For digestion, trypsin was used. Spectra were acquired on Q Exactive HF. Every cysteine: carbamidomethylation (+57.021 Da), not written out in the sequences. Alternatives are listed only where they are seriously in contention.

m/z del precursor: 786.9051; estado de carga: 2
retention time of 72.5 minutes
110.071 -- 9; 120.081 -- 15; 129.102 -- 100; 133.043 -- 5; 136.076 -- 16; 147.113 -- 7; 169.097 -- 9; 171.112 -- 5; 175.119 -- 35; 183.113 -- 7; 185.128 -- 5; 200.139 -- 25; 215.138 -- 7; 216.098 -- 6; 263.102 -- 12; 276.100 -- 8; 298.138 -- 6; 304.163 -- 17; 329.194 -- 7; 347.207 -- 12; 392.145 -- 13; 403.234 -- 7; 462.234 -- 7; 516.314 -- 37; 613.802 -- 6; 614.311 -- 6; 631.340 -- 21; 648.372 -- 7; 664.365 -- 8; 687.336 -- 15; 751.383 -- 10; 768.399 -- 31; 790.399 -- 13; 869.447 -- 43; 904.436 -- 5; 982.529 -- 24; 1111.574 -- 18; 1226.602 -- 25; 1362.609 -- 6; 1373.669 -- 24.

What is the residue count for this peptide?
Its length is 13 residues.

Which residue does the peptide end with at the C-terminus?
R, that is, arginine.

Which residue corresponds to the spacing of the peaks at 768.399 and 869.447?
The observed gap, 101.048, agrees with the residue mass of threonine (T), 101.048.

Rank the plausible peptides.
AKFDELTHDLVER
ID confidence: 99%

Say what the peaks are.
y1 (175.119) | y2 (304.163) | y3 (403.234) | y4 (516.314) | y5 (631.340) | y6 (768.399) | y7 (869.447) | y8 (982.529) | y9 (1111.574) | y10 (1226.602) | y10²⁺ (613.802) | y11 (1373.669) | y11²⁺ (687.336) | y12²⁺ (751.383) | b2 (200.139) | b3 (347.207) | b4 (462.234) | y5-NH3 (614.311) | b2-NH3 (183.113) | b3-H2O (329.194) | int LT (215.138) | int FD (263.102) | int FDE (392.145) | immonium H (110.071) | immonium F (120.081)

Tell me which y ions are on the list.
y1, y2, y3, y4, y5, y6, y7, y8, y9, y10, y11 and y12.

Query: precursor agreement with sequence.
The computed m/z is 786.9045; the error is therefore +0.8 ppm.